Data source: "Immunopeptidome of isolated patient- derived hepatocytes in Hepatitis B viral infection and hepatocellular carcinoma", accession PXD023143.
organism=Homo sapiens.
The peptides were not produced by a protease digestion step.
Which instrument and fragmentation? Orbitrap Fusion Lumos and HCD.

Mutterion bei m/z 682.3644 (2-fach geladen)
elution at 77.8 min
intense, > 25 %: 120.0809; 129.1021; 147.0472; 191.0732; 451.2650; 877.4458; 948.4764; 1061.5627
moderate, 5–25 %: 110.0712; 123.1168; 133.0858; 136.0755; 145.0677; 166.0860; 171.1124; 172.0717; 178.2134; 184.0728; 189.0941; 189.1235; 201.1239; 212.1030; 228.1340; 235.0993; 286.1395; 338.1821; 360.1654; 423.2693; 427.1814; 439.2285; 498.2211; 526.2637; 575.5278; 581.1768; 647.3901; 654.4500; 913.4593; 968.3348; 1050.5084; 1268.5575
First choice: HSLLPVDDAINGL, probability 99%
Mods: none | Formula: C60H98N16O20 | Share of listed intensity explained: 41% | Bonds covered: 7 of 12 | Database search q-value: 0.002 | Protein: Isovaleryl-CoA dehydrogenase, mitochondrial (IVD, P26440) | Neutral mass: 1362.714 Da
Fragment ions: 189.1235 is y2 +GL, 913.4593 is y9, 338.1821 is b3 +HSL, 451.2650 is b4 +L, 647.3901 is b6 +PV, 877.4458 is b8 +DD, 439.2285 is b8^2+, 948.4764 is b9 +A, 1061.5627 is b10 +I, 171.1124 is y2-H2O, 286.1395 is y3-NH3, 423.2693 is a4, 427.1814 is int PVDD, 498.2211 is int PVDDA, 110.0712 is imm(H)